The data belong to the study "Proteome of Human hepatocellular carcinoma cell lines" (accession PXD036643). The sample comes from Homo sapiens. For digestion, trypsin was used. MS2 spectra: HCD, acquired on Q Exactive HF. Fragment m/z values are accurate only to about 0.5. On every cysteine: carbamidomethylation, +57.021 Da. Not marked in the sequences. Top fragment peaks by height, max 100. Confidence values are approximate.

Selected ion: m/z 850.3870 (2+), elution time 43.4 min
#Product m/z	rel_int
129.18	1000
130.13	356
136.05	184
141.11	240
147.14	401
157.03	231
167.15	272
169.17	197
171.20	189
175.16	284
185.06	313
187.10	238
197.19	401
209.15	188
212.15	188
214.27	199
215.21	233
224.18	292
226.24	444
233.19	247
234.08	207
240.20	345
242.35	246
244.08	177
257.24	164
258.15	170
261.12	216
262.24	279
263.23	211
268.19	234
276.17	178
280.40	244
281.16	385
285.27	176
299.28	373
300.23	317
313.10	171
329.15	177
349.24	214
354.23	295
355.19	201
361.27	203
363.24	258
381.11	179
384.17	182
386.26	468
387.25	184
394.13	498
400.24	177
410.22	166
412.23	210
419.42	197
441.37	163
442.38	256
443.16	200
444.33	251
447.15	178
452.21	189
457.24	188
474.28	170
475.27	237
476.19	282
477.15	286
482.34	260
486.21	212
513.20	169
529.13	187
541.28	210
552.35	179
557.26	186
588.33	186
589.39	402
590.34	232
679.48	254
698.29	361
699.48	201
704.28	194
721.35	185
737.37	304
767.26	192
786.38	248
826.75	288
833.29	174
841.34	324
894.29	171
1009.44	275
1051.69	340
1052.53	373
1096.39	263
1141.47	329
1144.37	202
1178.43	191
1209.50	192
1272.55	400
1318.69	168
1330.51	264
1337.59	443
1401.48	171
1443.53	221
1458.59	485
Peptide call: unidentified